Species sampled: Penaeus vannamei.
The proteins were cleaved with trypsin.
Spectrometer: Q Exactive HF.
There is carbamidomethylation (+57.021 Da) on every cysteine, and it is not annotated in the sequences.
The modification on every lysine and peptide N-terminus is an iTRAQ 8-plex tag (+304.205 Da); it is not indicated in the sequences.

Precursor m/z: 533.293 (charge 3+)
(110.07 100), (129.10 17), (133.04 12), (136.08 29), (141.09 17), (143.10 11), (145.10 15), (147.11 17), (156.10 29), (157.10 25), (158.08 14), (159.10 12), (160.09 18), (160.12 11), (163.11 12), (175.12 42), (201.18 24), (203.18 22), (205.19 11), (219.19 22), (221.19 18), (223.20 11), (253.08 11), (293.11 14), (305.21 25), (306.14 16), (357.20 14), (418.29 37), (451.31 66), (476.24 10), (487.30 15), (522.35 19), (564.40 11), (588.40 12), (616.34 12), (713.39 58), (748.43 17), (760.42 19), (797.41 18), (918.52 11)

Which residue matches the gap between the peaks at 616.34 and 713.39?
They sit 97.05 apart, and that matches proline (P) (residue mass 97.05).

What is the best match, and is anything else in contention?
LLGCHPEIQAR
Estimated probability: 99%

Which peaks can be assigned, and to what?
110.07 (immonium H), 133.04 (immonium C(cam)), 175.12 (y1), 357.20 (y6^2), 418.29 (b1), 487.30 (y4), 588.40 (b3), 616.34 (y5), 713.39 (y6), 748.43 (b4)

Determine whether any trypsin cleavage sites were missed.
Missed cleavages: none.

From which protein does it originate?
Cytochrome P450 (C7M84_018472, A0A3R7MJW5), residues 316 to 326.

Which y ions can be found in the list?
y1, y4, y5 and y6.